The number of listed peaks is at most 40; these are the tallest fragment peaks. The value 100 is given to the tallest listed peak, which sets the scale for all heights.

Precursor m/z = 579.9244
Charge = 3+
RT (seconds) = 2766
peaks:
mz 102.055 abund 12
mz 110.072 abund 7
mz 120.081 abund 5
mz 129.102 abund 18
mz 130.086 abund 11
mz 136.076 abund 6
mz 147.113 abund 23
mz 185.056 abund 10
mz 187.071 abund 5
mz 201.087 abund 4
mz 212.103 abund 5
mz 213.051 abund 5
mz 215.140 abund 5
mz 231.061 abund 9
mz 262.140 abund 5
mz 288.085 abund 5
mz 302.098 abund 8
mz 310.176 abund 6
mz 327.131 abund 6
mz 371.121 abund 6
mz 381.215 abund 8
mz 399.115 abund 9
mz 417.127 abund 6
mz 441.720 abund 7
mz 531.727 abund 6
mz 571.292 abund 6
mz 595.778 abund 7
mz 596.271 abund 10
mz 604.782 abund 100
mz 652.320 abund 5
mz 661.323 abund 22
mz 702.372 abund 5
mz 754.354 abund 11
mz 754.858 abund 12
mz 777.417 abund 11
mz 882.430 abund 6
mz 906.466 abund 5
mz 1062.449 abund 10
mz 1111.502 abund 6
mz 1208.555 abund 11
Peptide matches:
1) DN(+0.98)GELPNDERFSTDK (98%)
Formula: C71H108N20O31
Bond coverage: 8 of 14
Protein's organism: Mus musculus
Measured neutral mass: 1736.751 Da
Order not fixed by the main ion series: D1-N2, N7-D8, E9-T13
Peak annotations: imm(E) 102.055 | imm(F) 120.081 | y1-H2O+ 129.102 | y1-NH3+ 130.086 | y1+ 147.113 | int GE 187.071 | int PN 212.103 | b2-H2O+ 213.051 | b2+ 231.061 | y2+ 262.140 | b3+ 288.085 | int N(+0.98)GE 302.098 | int PND 327.131 | b4-H2O+ 399.115 | b4+ 417.127 | y7++ 441.720 | y10-H2O++ 595.778 | y10-NH3++ 596.271 | y10++ 604.782 | y11-H2O++ 652.320 | y11++ 661.323 | y13++ 754.354 | y13++ isotope 754.858 | y7+ 882.430 | y9+ 1111.502 | y10+ 1208.555

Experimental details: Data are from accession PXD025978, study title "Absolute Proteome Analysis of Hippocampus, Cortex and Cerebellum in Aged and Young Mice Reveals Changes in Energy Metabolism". Organism: Mus musculus. Recorded for this sample: strain: C57BL/10J; extract: SDS lysate, MED FASP LysC and trypsin digest. Proteolysis: trypsin. The instrument in this experiment was Q Exactive HF; ions were fragmented by HCD.